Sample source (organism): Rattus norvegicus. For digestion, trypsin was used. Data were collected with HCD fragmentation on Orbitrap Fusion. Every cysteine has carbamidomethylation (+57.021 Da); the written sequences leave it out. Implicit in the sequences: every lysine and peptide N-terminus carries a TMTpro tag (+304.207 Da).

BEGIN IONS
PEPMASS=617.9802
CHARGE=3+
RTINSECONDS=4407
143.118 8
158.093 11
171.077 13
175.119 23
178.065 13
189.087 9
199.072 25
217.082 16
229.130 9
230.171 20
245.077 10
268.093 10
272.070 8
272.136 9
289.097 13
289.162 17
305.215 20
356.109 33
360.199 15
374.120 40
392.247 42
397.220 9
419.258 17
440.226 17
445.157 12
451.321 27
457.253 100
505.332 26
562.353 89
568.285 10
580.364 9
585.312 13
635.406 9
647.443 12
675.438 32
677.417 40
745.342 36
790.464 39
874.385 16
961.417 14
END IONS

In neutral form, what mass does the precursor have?
1850.919 Da, which is the difference m/z − 1.00728 multiplied by 3.

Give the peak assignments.
y1 +R	175.119
y3 +GG	289.162
y4 +A	360.199
y5 +P	457.253
y5 2+	229.130
y6 +Q	585.312
y7 +C	745.342
y8 +E	874.385
y9 +S	961.417
b1 +S	392.247
b2 +I	505.332
b3 +G	562.353
b4 +L	675.438
b5 +D	790.464
y1-NH3	158.093
y3-NH3	272.136
y5-NH3	440.226
y6-NH3	568.285
a4	647.443
internal TS-H2O	171.077
internal TS	189.087
internal DT-H2O	199.072
internal DT	217.082
internal CQ	289.097
cleaved tag	305.215

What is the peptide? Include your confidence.
SIGLDTSECQPAGGR
ID confidence: firm

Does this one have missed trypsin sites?
No.

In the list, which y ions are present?
y1, y3, y4, y5, y6, y7, y8 and y9.

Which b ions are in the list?
b1, b2, b3, b4 and b5.

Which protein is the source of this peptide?
Raftlin family member 2 (Rftn2, A0ABK0LKZ9), residues 425 to 439.